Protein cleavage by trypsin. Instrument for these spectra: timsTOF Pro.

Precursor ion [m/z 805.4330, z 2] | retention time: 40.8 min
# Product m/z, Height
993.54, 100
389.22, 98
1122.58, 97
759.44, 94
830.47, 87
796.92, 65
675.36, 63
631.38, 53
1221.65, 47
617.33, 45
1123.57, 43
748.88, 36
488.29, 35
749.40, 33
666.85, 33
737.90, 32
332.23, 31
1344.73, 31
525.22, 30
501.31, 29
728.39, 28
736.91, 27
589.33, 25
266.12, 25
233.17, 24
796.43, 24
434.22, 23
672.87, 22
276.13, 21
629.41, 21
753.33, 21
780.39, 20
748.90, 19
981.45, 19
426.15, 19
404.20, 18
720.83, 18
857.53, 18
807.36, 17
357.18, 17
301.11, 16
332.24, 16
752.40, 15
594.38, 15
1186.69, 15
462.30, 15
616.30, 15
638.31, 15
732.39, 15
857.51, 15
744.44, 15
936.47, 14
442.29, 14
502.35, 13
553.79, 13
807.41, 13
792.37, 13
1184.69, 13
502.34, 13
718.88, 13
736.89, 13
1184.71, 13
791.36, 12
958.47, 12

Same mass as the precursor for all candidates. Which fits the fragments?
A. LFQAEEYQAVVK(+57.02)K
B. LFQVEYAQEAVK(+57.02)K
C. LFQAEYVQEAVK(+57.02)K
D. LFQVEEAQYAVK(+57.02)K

LFQVEYAQEAVK(+57.02)K (B). Per candidate, the matched b and y ions number 6 for A, 15 for B, 9 for C and 11 for D.

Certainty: high
Other contenders: LFQVEYAQEAVKK(+57.02), very low
Marked peaks (top candidate):
233.17 a2
276.13 internal FQ
332.23 y2
357.18 internal QVE
389.22 b3
488.29 b4
502.34 y4
589.33 a5
617.33 b5
631.38 y5
666.85 y11-NH3²⁺
675.36 y11²⁺
732.39 b12²⁺
748.88 y12²⁺
752.40 a6
759.44 y6
780.39 b6
796.43 precursor-H2O²⁺
796.92 precursor-NH3²⁺
830.47 y7
993.54 y8
1122.58 y9
1221.65 y10